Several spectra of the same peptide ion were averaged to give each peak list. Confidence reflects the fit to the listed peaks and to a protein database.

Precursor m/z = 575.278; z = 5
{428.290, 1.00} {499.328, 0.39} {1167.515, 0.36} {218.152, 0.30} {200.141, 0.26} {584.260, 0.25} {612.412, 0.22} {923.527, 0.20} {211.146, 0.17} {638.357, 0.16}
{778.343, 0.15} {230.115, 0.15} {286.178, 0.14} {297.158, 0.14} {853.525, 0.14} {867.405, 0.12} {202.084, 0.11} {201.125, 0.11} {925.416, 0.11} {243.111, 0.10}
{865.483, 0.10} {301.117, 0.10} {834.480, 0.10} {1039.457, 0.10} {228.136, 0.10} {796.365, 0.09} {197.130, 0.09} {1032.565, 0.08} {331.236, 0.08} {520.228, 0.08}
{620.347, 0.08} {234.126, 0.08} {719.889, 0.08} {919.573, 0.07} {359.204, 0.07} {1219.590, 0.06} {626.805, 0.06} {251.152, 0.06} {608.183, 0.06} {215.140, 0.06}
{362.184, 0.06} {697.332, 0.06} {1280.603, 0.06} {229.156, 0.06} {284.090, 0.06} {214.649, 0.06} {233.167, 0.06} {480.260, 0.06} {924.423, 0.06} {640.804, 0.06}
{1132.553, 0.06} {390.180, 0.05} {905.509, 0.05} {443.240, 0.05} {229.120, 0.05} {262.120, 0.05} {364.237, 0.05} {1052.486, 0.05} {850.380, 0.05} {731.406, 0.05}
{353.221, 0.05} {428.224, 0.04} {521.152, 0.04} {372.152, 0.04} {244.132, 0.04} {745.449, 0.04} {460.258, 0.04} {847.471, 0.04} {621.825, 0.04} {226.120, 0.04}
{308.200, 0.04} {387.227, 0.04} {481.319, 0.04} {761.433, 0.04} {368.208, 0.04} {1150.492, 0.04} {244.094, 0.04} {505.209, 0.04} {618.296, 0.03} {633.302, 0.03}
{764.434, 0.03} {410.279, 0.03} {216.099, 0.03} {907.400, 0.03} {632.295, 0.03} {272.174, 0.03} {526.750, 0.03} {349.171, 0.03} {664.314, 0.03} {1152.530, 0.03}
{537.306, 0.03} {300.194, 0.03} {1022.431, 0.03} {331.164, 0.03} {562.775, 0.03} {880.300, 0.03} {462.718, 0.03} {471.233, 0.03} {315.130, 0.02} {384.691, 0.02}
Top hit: GANFDKYAGQDIVSNASCTTNCLAPLAK (0.99)
Mods: none | Share of listed intensity explained: 55% | Source protein: Glyceraldehyde-3-phosphate dehydrogenase A (gapA, P0A9B2) | Species: Escherichia coli | Residues the ladder does not order: G1-N3, V13-C22, A27-K28
Identified fragments:
- y4, 428.290
- y5, 499.328
- b11, 1167.515
- y2, 218.152
- y2-H2O, 200.141
- b11 2+, 584.260
- y6, 612.412
- int. PL, 211.146
- b8, 867.405
- int. SN, 202.084
- y2-NH3, 201.125
- b3, 243.111
- int. GQD, 301.117
- b7, 796.365
- y3, 331.236
- int. NF-CO, 234.126
- a4, 362.184
- b12, 1280.603
- y4 2+, 214.649
- b9, 924.423
- b12 2+, 640.804
- b4, 390.180
- int. DI, 229.120
- int. NF, 262.120
- b10, 1052.486
- b8-NH3, 850.380
- int. APLA, 353.221
- int. AGQD, 372.152
- int. DK, 244.132
- b11-NH3, 1150.492
- int. QD, 244.094
- b5, 505.209
- b6, 633.302
- y4-H2O, 410.279
- int. TN, 216.099
- b9-NH3, 907.400
- b12-NH3 2+, 632.295
- b10 2+, 526.750
- int. IVS, 300.194
- b9 2+, 462.718

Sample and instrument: The sample under study is from Escherichia coli. Note that fragmentation was by HCD.